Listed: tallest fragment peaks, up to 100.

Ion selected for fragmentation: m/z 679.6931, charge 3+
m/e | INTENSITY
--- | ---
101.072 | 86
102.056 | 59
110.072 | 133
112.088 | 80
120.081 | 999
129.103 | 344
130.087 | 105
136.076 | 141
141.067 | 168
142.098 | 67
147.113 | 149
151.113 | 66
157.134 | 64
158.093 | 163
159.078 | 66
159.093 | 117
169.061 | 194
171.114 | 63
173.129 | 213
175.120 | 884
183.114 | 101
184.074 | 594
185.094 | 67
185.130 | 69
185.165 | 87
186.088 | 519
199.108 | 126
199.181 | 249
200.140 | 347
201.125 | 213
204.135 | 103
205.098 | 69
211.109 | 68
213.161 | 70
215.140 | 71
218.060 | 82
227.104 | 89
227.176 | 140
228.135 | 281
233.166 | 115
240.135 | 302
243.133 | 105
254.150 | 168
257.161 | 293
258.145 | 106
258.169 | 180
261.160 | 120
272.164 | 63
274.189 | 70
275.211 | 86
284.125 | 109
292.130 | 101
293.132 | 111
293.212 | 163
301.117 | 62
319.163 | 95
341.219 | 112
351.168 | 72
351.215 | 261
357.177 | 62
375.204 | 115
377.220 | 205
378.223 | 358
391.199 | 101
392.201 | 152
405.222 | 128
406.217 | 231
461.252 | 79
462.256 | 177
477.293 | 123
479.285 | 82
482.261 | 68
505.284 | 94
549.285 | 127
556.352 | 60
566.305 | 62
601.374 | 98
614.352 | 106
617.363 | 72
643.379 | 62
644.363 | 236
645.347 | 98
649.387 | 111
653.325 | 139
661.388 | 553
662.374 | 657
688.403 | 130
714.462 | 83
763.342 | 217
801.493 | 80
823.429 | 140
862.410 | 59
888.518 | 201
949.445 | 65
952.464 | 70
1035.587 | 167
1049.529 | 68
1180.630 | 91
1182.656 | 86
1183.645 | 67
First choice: ANINIEEAFFSLANDIKK
Estimated confidence: 0.99
Elemental formula: C92H145N23O29 | Theoretical neutral mass: 2036.0579 Da | Error: -0.2 ppm | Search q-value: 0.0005 | Source protein: GTP-binding protein (NCU06404, Q7RVG3) | Protein positions: 156-173 | Precursor neutral mass: 2036.057 Da | Residues the ladder does not order: A1-N2, I3-A8, N14-I16
Peak annotations: 102.056 = imm(E), 120.081 = imm(F), 129.103 = y1-H2O, 130.087 = y1-NH3, 147.113 = y1, 158.093 = a2, 169.061 = b2-NH3, 186.088 = b2, 275.211 = y2, 617.363 = y5, 688.403 = y6, 801.493 = y7, 888.518 = y8, 1035.587 = y9, 1182.656 = y10

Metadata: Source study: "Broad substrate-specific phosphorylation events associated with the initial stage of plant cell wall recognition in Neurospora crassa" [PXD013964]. Origin (species): Neurospora crassa. The sample: strain: FGSC 2489; genotype: wild type; medium: Vogel's salts, pre-grown on 2% sucrose; treatment: D-xylose; dose: 2 mM; time: 2 minute. The protease here was trypsin. What were the spectra measured on? Q Exactive.